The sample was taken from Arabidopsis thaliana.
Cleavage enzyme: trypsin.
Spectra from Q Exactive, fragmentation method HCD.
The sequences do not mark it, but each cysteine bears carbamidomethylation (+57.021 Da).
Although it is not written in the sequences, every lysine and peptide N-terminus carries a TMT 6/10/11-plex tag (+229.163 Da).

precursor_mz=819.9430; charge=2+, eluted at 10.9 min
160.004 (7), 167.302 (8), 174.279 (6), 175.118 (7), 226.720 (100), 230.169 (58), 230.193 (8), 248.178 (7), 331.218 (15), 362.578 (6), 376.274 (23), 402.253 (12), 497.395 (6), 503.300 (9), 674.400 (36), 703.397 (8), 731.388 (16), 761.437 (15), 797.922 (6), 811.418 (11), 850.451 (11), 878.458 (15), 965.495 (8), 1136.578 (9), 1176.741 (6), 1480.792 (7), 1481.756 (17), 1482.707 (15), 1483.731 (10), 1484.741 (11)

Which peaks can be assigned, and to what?
376.274 y_1 | 674.400 y_4 | 761.437 y_5 | 1136.578 y_8 | 331.218 b_1 | 402.253 b_2 | 503.300 b_3 | 731.388 b_5 | 878.458 b_6 | 965.495 b_7 | 703.397 a_5 | 850.451 a_6 | 811.418 p-NH3++ | 230.169 cleaved tag

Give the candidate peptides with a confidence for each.
TATNNFSPSNK
Probability: 0.99
Alternatives: none